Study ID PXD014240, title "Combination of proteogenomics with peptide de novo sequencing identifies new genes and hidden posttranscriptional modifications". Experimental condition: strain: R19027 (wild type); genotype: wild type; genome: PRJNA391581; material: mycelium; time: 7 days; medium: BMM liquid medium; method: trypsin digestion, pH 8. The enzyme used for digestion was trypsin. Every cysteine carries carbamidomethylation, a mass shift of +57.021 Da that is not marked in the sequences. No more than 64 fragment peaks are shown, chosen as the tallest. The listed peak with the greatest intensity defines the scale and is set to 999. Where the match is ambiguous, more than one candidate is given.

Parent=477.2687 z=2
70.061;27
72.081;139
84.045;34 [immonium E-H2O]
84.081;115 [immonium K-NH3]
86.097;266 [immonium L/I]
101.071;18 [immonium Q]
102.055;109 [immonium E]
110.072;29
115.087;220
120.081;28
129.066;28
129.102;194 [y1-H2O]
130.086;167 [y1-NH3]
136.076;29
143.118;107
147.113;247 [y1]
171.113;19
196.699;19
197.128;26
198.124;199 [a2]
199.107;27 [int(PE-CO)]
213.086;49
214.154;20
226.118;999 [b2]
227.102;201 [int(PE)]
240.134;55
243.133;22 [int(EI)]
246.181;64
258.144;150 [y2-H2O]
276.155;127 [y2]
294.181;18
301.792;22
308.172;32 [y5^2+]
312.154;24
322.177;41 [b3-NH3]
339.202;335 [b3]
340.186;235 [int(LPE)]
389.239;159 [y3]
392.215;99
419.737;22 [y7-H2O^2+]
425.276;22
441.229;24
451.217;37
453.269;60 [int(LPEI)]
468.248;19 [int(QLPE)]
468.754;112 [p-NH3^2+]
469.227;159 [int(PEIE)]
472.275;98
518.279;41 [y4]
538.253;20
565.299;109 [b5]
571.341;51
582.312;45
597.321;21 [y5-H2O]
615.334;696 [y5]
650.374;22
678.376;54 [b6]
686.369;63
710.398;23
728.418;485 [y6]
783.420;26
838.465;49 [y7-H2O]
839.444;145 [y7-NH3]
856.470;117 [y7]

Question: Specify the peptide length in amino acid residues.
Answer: The peptide has 8 residues.

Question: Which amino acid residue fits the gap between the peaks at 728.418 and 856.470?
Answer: A difference of 128.052 is observed; it matches glutamine (Q), residue mass 128.059.

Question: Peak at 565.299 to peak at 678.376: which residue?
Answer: The peaks are 113.077 apart, matching leucine or isoleucine (L/I) with residue mass 113.084.

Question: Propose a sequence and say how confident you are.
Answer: PQLPEIEK
Confidence: near certain